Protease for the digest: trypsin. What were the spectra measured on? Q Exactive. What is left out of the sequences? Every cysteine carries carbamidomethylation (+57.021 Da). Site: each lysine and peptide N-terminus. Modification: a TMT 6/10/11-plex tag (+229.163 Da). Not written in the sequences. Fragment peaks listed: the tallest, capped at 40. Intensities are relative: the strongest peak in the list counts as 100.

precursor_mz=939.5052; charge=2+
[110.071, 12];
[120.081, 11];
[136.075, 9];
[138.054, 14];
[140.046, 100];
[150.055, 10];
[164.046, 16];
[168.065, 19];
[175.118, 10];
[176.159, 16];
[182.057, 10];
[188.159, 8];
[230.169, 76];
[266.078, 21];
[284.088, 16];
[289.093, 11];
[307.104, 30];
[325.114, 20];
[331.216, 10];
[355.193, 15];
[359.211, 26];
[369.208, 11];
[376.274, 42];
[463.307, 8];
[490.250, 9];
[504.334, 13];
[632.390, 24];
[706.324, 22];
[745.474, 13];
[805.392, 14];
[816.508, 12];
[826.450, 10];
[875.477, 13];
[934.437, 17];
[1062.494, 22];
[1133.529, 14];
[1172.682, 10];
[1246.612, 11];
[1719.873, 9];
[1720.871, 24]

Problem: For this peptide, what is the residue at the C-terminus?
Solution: K (lysine).

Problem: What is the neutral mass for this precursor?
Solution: With 1.00728 as the proton mass, (m/z − 1.00728) × 2 = 1876.996 Da.

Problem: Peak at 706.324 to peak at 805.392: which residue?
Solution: The step is 99.068; valine (V) has residue mass 99.068 and matches it.

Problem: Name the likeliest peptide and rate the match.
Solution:
1. EMSEVEQALGAQK (prob. 99%)

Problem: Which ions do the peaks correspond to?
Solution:
m/z 230.169: tag ion
m/z 331.216: a1
m/z 359.211: b1
m/z 376.274: y1
m/z 490.250: b2
m/z 504.334: y2
m/z 632.390: y4
m/z 706.324: b4
m/z 745.474: y5
m/z 805.392: b5
m/z 816.508: y6
m/z 934.437: b6
m/z 1062.494: b7
m/z 1133.529: b8
m/z 1172.682: y9
m/z 1246.612: b9

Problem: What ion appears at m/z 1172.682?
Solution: At m/z 1172.682: y9, corresponding to the last 9 residues (VEQALGAQK), charge 1+.

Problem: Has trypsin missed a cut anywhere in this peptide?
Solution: The peptide contains none.

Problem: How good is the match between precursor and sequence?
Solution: The deviation from the calculated m/z of 939.5058 is -0.6 ppm.